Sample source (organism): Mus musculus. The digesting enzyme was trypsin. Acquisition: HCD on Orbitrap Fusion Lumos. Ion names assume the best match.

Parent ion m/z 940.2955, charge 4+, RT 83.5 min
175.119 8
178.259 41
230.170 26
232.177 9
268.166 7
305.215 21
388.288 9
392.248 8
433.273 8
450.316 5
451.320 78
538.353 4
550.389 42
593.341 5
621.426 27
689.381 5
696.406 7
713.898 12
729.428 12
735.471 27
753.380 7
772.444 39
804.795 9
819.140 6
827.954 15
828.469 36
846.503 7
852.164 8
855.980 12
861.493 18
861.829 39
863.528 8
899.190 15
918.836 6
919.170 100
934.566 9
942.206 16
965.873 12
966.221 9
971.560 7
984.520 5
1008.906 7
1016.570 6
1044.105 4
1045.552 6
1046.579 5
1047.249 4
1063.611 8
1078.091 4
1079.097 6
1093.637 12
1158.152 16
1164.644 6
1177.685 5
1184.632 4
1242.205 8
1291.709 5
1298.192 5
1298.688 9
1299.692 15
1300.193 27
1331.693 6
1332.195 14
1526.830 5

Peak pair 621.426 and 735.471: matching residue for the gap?
The gap equals 114.045 and corresponds to asparagine (N), which has a residue mass of 114.043.

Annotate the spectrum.
451.320 y1, 550.389 y2, 621.426 y3, 735.471 y4, 863.528 y5, 934.566 y6, 1063.611 y7, 433.273 b1, 713.898 b7^2, 827.954 b9^2, 1044.105 b10^2, 696.406 b10^3, 1093.637 b11^2, 729.428 b11^3, 1158.152 b12^2, 772.444 b12^3, 804.795 b13^3, 1242.205 b14^2, 828.469 b14^3, 861.493 b15^3, 899.190 b16^3, 942.206 b17^3, 1046.579 b20^3, 846.503 y5-NH3, 268.166 internal PAV, 305.215 intact tag, 861.829 b15^3 isotope

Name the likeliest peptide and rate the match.
[+304.2071]-QMSVK[+304.2071]EDLDK[+304.2071]VEPAVIEAQNAVK[+304.2071]
Confidence: near certain, 99%

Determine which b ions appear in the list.
b1, b7, b9, b10, b11, b12, b13, b14, b15, b16, b17 and b20.